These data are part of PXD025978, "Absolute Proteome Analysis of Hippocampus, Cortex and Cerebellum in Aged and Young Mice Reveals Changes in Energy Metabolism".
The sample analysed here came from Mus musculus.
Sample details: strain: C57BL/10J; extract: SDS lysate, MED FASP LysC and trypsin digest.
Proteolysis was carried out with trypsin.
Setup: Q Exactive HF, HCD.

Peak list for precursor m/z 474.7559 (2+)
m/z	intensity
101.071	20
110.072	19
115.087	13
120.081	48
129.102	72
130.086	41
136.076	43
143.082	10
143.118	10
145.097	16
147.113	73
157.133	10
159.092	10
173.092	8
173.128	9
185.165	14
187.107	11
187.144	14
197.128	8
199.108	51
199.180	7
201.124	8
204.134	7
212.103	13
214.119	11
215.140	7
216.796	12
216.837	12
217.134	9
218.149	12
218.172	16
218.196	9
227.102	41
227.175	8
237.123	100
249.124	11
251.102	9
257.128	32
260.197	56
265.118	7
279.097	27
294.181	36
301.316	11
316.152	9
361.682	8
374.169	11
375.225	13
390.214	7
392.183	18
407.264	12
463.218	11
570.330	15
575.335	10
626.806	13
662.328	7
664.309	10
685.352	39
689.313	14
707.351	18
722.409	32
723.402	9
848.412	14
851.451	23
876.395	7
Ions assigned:
y(1)	147.11
y(2)	260.20
y(3)	375.23
y(5)	575.34
y(6)	722.41
y(7)	851.45
b(2)	227.10
b(3)	374.17
b(6)	689.31
y(1)-H2O	129.10
y(1)-NH3	130.09
a(2)	199.11
internal TVD	316.15
internal FTVD	463.22
immonium F	120.08
ID: PEFTVDLK - 99%
Modified residues: none
Calculated monoisotopic mass: 947.4964 Da
Error: +0.9 ppm
Explained intensity: 40%
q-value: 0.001
Observed mass: 947.497 Da
Order not shown by the fragments: T4-V5